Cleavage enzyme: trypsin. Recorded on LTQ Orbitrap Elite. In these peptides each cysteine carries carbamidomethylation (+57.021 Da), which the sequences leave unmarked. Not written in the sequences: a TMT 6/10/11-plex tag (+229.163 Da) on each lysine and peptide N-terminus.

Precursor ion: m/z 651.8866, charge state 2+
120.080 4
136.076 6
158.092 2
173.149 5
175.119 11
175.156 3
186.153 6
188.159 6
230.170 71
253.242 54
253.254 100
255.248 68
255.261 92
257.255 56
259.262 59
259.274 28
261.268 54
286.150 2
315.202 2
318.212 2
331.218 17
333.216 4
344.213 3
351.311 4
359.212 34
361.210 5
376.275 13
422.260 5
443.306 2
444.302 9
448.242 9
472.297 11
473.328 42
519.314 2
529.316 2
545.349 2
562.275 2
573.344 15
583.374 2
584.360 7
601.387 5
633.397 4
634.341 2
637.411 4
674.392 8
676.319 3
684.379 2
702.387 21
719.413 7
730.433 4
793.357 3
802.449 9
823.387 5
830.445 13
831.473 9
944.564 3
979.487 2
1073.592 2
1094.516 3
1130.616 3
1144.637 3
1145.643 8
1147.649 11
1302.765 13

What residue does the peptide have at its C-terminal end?
Lysine [K].

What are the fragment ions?
y1	376.275
y2	473.328
y3	601.387
y4	730.433
y5	831.473
y6	944.564
b1	359.212
b2	472.297
b3	573.344
b4	702.387
b5	830.445
y3-18	583.374
y3-17	584.360
b4-18	684.379
a1	331.218
a2	444.302
a3	545.349
a4	674.392
a5	802.449
prec	1302.765
intact tag	230.170

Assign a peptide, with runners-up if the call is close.
EITEQPK
Certainty: 0.99

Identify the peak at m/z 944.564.
The ion y6 gives the peak at m/z 944.564; it corresponds to the last 6 residues (ITEQPK), charge 1+.

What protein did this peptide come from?
ATP-binding cassette, subfamily G (WHITE), member 2 (MGAL_10B007775, A0A8B6DS38), residues 294 to 300 (shared; other genes: 1).

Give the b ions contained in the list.
b1, b2, b3, b4 and b5.